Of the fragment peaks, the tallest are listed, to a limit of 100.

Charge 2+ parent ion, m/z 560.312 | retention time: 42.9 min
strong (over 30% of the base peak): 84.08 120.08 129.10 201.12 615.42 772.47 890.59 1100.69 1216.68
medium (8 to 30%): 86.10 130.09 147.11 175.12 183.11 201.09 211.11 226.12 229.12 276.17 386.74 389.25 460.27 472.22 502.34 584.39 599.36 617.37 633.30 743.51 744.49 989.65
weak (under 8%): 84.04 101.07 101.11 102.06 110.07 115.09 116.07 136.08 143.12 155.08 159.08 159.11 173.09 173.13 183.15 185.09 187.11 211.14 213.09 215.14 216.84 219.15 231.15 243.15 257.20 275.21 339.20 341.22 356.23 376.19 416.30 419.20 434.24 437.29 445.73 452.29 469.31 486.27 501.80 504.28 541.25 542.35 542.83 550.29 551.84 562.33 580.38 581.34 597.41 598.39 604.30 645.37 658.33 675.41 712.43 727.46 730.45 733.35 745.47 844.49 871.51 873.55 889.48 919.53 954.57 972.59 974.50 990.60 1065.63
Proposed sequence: EAFPLKTGTR
P(correct): 99%
Explained intensity: 22%
Bonds covered: 7 of 9
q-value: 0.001
From protein: LINE-1 retrotransposable element ORF2 protein (O00370)
Location: 649-658
Species: Homo sapiens
Order not fixed by the main ion series: E1-A2, T7-G8
Annotated peaks:
175.12: y1
276.17: y2
434.24: y4
562.33: y5
675.41: y6
772.47: y7
386.74: y7^2+
919.53: y8
460.27: y8^2+
201.09: b2
102.06: a1
173.09: a2
84.04: E-H2O immonium
84.08: K-NH3 immonium
86.10: L/I immonium
101.11: K immonium
120.08: F immonium

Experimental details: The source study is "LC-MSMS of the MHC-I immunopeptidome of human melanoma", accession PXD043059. The biological source of the sample is Homo sapiens. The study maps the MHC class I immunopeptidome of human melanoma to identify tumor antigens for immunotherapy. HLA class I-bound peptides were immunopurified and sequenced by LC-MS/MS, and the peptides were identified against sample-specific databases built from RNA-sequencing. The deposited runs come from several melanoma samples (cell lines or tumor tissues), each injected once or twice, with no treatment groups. Experimental condition: extract: MHC class I immunoprecipitated peptides. Which protease was used? None; the peptides were measured undigested. The instrument used was orbitrap.